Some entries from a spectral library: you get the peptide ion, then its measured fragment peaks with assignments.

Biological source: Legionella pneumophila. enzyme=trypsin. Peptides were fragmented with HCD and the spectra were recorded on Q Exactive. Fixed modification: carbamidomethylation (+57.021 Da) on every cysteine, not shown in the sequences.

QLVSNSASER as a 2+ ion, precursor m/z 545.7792
[100.618,3.5]
[101.895,3.3]
[105.891,2.9]
[110.072,5.6]
[111.161,3.4]
[111.658,3.0]
[113.491,2.9]
[114.451,3.1]
[126.525,3.0]
[127.087,3.2]
[129.066,4.1]
[129.102,43.8]
[130.179,3.3]
[131.559,4.4]
[131.822,3.2]
[136.076,3.8]
[137.765,3.0]
[147.113,19.6]
[157.201,3.1]
[175.119,35.0] <y1+>
[185.165,18.4] <int(LV-CO)>
[187.108,3.7] <int(VS)>
[191.909,3.2]
[193.702,3.3]
[196.145,42.0]
[197.129,29.3]
[213.159,4.4] <int(LV)>
[213.651,3.6]
[213.656,54.8]
[213.662,12.3]
[215.598,3.5]
[218.150,4.6]
[222.183,3.3]
[224.139,33.1] <b2-H2O+>
[242.150,18.8] <b2+>
[244.166,5.4]
[259.092,3.9]
[259.550,3.5]
[269.124,4.7]
[274.482,3.3]
[276.156,3.8]
[283.380,3.4]
[283.812,3.3]
[296.197,5.2]
[302.356,11.5]
[302.367,42.3]
[317.193,22.4]
[324.192,13.7] <b3-NH3+>
[337.525,3.4]
[355.125,3.5]
[364.173,4.1]
[391.193,13.9] <y3+>
[403.586,3.7]
[406.523,3.3]
[408.462,3.3]
[431.261,4.2]
[454.231,3.8]
[462.232,15.0] <y4+>
[480.889,3.2]
[536.773,30.9] <p-H2O++>
[549.262,30.9] <y5+>
[625.805,3.7]
[631.758,3.5]
[663.307,31.9] <y6+>
[733.313,13.8] <y7-NH3+>
[750.338,100.0] <y7+>
[849.406,87.0] <y8+>
[962.488,3.9] <y9+>
Reliability: high

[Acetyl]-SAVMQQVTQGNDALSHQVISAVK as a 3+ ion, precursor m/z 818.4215
[101.071,6.7] <immonium Q>
[104.053,4.8] <immonium M>
[120.081,21.3]
[123.081,3.0]
[129.102,13.8] <y1-H2O+>
[130.086,3.8] <y1-NH3+>
[136.076,10.1]
[143.118,7.6] <int(AV-CO)>
[147.113,11.4] <y1+>
[159.092,5.0]
[166.086,5.2]
[171.113,5.6] <int(AV)>
[173.129,3.3] <int(VT-CO)>
[182.082,4.4]
[183.077,27.7] <b2-H2O+>
[200.140,5.7] <int(QV-CO)>
[201.087,19.0] <b2+>
[201.124,7.6] <int(VT)>
[215.139,3.7]
[223.108,7.7]
[227.103,8.0]
[228.134,7.2] <int(QV)>
[229.118,4.0]
[230.114,4.4] <int(TQ)>
[240.098,4.3]
[244.093,5.3]
[246.181,5.8] <y2+>
[254.150,3.4]
[257.125,8.2] <int(QQ)>
[258.145,6.6] <int(SAV)>
[260.106,15.6] <int(MQ)>
[272.160,34.7] <a3+>
[283.144,8.8]
[286.140,14.6]
[298.213,12.0]
[300.155,100.0] <b3+>
[302.357,6.2]
[302.368,9.4]
[311.139,7.8]
[311.171,5.5]
[317.219,5.2] <y3+>
[318.181,3.0]
[333.155,3.0]
[336.119,4.1]
[339.166,3.8]
[343.161,3.2]
[356.193,4.3] <int(QQV)>
[371.138,3.9]
[372.152,3.5]
[379.201,4.8]
[388.165,14.8] <int(MQQ)>
[397.245,4.6]
[404.181,4.6]
[404.250,18.2] <y4+>
[408.177,28.6]
[416.250,4.9]
[421.208,4.4]
[426.166,10.7]
[431.196,21.5] <b4+>
[433.208,11.1]
[440.214,3.2]
[443.188,3.3]
[449.203,4.0]
[483.188,19.0]
[487.234,6.5] <int(VMQQ)>
[517.335,8.6] <y5+>
[547.304,3.1]
[550.266,5.1]
[551.250,4.8]
[563.319,3.6]
[568.277,27.6]
[596.272,9.4]
[616.404,5.1] <y6+>
[625.298,3.3]
[687.314,6.4] <b6+>
[719.887,13.9] <y14++>
[744.460,5.6] <y7+>
[775.405,5.8] <y15-NH3++>
[775.905,6.2] <y15-NH3++ iso1>
[786.382,4.3] <b7+>
[800.361,5.3]
[834.440,26.8] <y16++>
[875.500,3.2]
[881.520,8.5] <y8+>
[883.974,16.4] <y17++>
[939.491,13.6] <y18-NH3++>
[948.003,7.0] <y18++>
[968.552,14.8] <y9+>
[995.013,5.1]
[1003.521,11.0] <y19-NH3++>
[1012.031,5.5] <y19++>
[1069.041,3.2]
[1077.554,6.6] <y20++>
[1078.055,10.0] <y20++ iso1>
[1081.638,7.2] <y10+>
[1093.602,8.1]
[1152.672,5.5] <y11+>
[1192.670,3.7]
[1438.769,8.7] <y14+>
[1667.869,3.3] <y16+>
Reliability: high

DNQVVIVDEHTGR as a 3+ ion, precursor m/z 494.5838
[101.071,28.9] <immonium Q>
[110.072,7.4] <immonium H>
[129.066,3.6]
[129.102,4.8]
[132.077,1.6]
[133.061,1.7]
[136.076,1.5]
[143.045,6.7]
[147.113,1.6]
[152.034,1.6]
[157.134,1.8]
[167.045,1.6]
[171.149,22.1] <int(VV-CO)>
[175.119,5.1] <y1+>
[182.129,4.5]
[183.113,8.6]
[185.056,23.8]
[185.129,3.6]
[185.165,81.7] <int(VI-CO)>
[187.108,1.5] <int(VD-CO)>
[195.040,13.3]
[199.144,23.1] <int(VV)>
[199.181,7.9]
[200.139,15.4] <int(QV-CO)>
[202.082,8.3] <a2+>
[210.124,6.8]
[212.067,17.4] <b2-H2O+>
[212.601,27.2]
[213.051,17.1] <b2-NH3+>
[213.160,45.3] <int(VI)>
[215.103,4.2] <int(VD)>
[226.082,6.6]
[228.134,8.8] <int(QV)>
[229.093,1.8]
[230.077,39.2] <b2+>
[232.141,9.9] <y2+>
[235.627,8.8] <y4++>
[243.109,5.0] <int(NQ)>
[247.104,17.3]
[263.103,1.7]
[267.109,1.6] <int(EH)>
[280.129,4.3]
[291.143,7.3] <y5-H2O++>
[300.148,9.4] <y5++>
[302.356,5.0]
[302.367,14.8]
[308.124,3.5]
[309.192,5.0]
[310.176,3.3]
[312.228,9.8] <int(VVI)>
[323.099,15.2]
[324.082,1.6]
[325.151,1.5]
[327.203,5.6] <int(QVV)>
[328.187,5.0] <int(IVD)>
[333.188,18.7] <y3+>
[340.125,6.2] <b3-H2O+>
[341.109,17.7] <b3-NH3+>
[353.145,2.1]
[357.662,13.4] <y6++>
[358.136,32.4] <b3+>
[377.146,10.2]
[394.172,5.6]
[395.156,36.4]
[395.265,2.0]
[398.191,4.2] <y7-H2O++>
[407.196,48.7] <y7++>
[412.183,16.8]
[412.222,4.9]
[422.167,1.9]
[422.277,1.8]
[423.151,6.3]
[423.261,3.8]
[429.209,1.5] <a4+>
[440.177,6.4] <b4-NH3+>
[444.562,1.9]
[454.734,5.7] <y8-H2O++>
[457.204,10.0] <b4+>
[463.738,34.5] <y8++>
[470.247,25.4] <y4+>
[504.267,3.9] <y9-H2O++>
[513.273,19.5] <y9++>
[562.807,7.0] <y10++>
[581.279,7.8] <y5-H2O+>
[599.290,34.1] <y5+>
[617.831,3.5] <y11-H2O++>
[636.371,1.9]
[696.306,4.9] <y6-H2O+>
[698.293,1.6]
[706.307,5.2]
[714.317,85.4] <y6+>
[761.336,7.5]
[795.375,5.9] <y7-H2O+>
[796.361,1.8] <y7-NH3+>
[813.386,100.0] <y7+>
[823.370,5.2]
[926.470,39.0] <y8+>
[936.455,2.1]
[1025.537,13.5] <y9+>
[1035.525,1.5]
Reliability: high

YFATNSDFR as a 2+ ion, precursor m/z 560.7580
[101.071,4.5]
[110.072,3.8]
[116.071,1.6]
[119.050,1.9]
[120.081,44.2] <immonium F>
[129.102,7.2]
[130.086,2.1]
[132.102,2.0]
[136.076,100.0] <immonium Y>
[143.118,1.6]
[145.097,1.9] <int(AT-CO)>
[147.113,5.4]
[155.082,2.1] <int(AT-H2O)>
[157.134,1.7]
[158.093,2.9] <y1-NH3+>
[167.082,1.4]
[171.113,4.1]
[171.149,1.5]
[172.072,3.1]
[173.092,4.8] <int(AT)>
[173.129,3.0]
[175.087,4.8]
[175.119,15.4] <y1+>
[187.144,2.2]
[191.118,2.8] <int(FA-CO)>
[197.129,1.6]
[199.144,1.9]
[199.181,2.7]
[200.103,2.4]
[201.123,4.0]
[203.103,1.7]
[212.552,11.9]
[215.139,2.1]
[216.098,2.3] <int(TN)>
[218.150,4.6]
[219.113,3.6] <int(FA)>
[221.092,3.4]
[227.176,1.8]
[230.114,2.2]
[231.098,3.5]
[242.150,3.7]
[243.134,4.5]
[258.091,1.9]
[258.109,1.6]
[269.125,1.8] <int(ATN-H2O)>
[283.144,89.7] <a2+>
[287.135,1.5] <int(ATN)>
[300.192,1.5]
[302.207,2.6]
[302.361,8.4]
[304.162,2.4]
[305.161,1.7] <y2-NH3+>
[311.139,26.6] <b2+>
[315.130,2.3]
[317.109,2.8] <int(NSD)>
[319.140,1.7]
[322.188,44.8] <y2+>
[331.234,1.8]
[333.188,1.4]
[334.140,1.5]
[359.182,8.7]
[382.176,3.9] <b3+>
[387.133,1.6]
[396.686,1.4] <y7-H2O++>
[427.198,1.4]
[437.214,2.2] <y3+>
[448.216,1.6]
[470.221,1.1] <y8-H2O++>
[470.236,4.7]
[524.247,6.7] <y4+>
[544.219,8.2]
[547.284,1.4]
[552.290,3.6]
[572.377,1.5]
[621.264,2.5] <y5-NH3+>
[638.290,12.3] <y5+>
[670.316,1.6]
[695.311,1.4]
[701.421,2.2]
[721.330,1.0] <y6-H2O+>
[722.312,2.0] <y6-NH3+>
[739.338,28.9] <y6+>
[766.347,1.6]
[771.364,1.6]
[773.346,2.8]
[789.375,1.6]
[790.377,1.7]
[792.364,7.7] <y7-H2O+>
[793.351,2.5] <y7-NH3+>
[810.375,85.2] <y7+>
[819.426,1.5]
[820.427,3.1]
[860.412,2.6]
[864.483,2.7]
[877.416,1.7]
[894.385,2.7]
[957.443,15.3] <y8+>
Reliability: high

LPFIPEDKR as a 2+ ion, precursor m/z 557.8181
[101.071,1.7]
[110.072,5.7]
[115.087,1.6]
[120.081,21.8] <immonium F>
[129.066,1.5]
[129.102,8.8]
[130.086,1.9]
[132.102,4.6]
[136.076,13.2]
[143.118,7.7]
[147.113,4.3]
[155.081,4.0]
[157.134,2.3]
[158.092,2.2] <y1-NH3+>
[165.055,3.3]
[166.087,2.7]
[169.134,1.7]
[173.129,3.0]
[175.119,15.0] <y1+>
[181.097,4.7]
[182.081,11.0]
[183.149,17.6] <a2+>
[186.087,2.1]
[193.097,2.5]
[197.129,2.0]
[199.108,1.7]
[199.144,1.5]
[199.181,42.1]
[201.123,3.4]
[203.139,2.6]
[211.144,17.9] <b2+>
[215.139,1.8]
[217.134,13.1] <int(PF-CO)>
[223.108,3.1]
[227.139,2.4]
[227.176,10.9]
[229.155,9.6]
[233.165,6.9] <int(FI-CO)>
[243.134,2.1]
[244.093,1.8]
[244.166,3.2]
[245.129,38.2] <int(PF)>
[250.119,4.3]
[251.103,1.7]
[254.150,3.3]
[261.159,1.4] <int(FI)>
[263.103,1.8]
[269.113,8.0]
[272.160,4.8]
[278.113,1.5]
[286.176,11.0]
[297.119,1.5]
[302.365,10.1]
[303.214,47.9] <y2+>
[311.171,4.5]
[322.672,5.9] <y5++>
[330.218,2.8] <a3+>
[340.202,1.8] <b3-H2O+>
[342.130,3.5] <int(PED)>
[358.212,46.6] <b3+>
[379.214,1.9] <y6++>
[387.224,2.2]
[394.208,1.4]
[418.241,2.6] <y3+>
[443.302,13.0] <a4+>
[470.225,1.5] <int(PEDK)>
[471.297,7.7] <b4+>
[501.275,20.8] <y8++>
[504.184,1.5]
[525.303,16.0]
[533.284,2.4]
[548.812,1.4] <p-H2O++>
[553.263,2.7]
[563.246,2.6]
[567.198,1.7]
[568.182,2.4]
[581.257,10.9]
[620.352,1.5]
[626.327,2.1] <y5-H2O+>
[627.309,1.7] <y5-NH3+>
[634.284,1.5]
[644.337,100.0] <y5+>
[652.295,5.1]
[654.346,1.6]
[694.342,2.7]
[699.336,3.3] <int(PFIPED)>
[714.268,1.6]
[715.249,4.0]
[724.327,2.8]
[732.278,3.1]
[757.421,19.7] <y6+>
[765.379,4.2]
[783.389,15.7]
[799.420,2.1]
[812.420,2.4] <b7+>
[829.465,1.5]
[837.412,3.7]
[896.473,2.3]
[904.490,27.7] <y7+>
[1001.542,6.9] <y8+>
Reliability: high